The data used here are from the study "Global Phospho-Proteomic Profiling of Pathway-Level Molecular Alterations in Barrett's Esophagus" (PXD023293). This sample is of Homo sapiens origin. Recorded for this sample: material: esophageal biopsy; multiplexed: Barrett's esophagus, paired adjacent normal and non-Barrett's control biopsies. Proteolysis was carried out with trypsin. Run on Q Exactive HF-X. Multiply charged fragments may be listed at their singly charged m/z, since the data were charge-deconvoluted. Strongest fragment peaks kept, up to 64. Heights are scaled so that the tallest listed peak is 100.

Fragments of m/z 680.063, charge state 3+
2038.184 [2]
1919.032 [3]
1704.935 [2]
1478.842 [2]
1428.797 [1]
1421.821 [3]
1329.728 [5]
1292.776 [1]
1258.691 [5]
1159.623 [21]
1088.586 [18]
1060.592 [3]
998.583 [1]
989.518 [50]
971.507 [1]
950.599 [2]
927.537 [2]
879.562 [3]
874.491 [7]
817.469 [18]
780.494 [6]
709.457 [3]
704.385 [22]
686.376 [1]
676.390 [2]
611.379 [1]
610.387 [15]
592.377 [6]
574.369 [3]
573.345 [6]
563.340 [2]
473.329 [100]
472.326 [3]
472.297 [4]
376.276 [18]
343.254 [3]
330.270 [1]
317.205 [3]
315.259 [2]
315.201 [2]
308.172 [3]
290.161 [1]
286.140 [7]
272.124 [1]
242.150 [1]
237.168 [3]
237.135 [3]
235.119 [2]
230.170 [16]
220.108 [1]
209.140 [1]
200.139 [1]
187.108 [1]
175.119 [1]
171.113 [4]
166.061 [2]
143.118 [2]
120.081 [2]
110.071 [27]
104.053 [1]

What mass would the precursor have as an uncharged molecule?
A neutral mass of 2037.167 Da follows from (m/z − 1.00728) × 3.

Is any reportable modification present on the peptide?
Reportable modification: yes; a TMT 6/10/11-plex tag on the N-terminus and a TMT 6/10/11-plex tag on K15.

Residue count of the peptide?
Its length is 15 residues.

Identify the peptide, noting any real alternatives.
(tmt)-IETMLGDVAVAVHPK(tmt) (secure, 99%)

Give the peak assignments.
mz,ion
376.28,y1
473.33,y2
237.17,y2^2
610.39,y3
709.46,y4
780.49,y5
879.56,y6
950.60,y7
343.25,b1
472.30,b2
573.35,b3
704.39,b4
817.47,b5
874.49,b6
989.52,b7
1088.59,b8
1159.62,b9
1258.69,b10
1329.73,b11
1428.80,b12
592.38,y3-H2O
686.38,b4-H2O
971.51,b7-H2O
315.26,a1
676.39,a4
1060.59,a8
2038.18,prec
143.12,int. LG-CO
171.11,int. LG
209.14,int. VH-CO
235.12,int. HP
237.14,int. VH
242.15,int. AVA
272.12,int. GDV
286.14,int. LGD
308.17,int. AVH
104.05,immonium M
110.07,immonium H
230.17,whole tag

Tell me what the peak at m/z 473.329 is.
The peak at m/z 473.329 is the ion y2, which here means the last 2 residues (PK), charge 1+.

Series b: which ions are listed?
b1, b2, b3, b4, b5, b6, b7, b8, b9, b10, b11 and b12.

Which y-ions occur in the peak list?
y1, y2, y3, y4, y5, y6 and y7.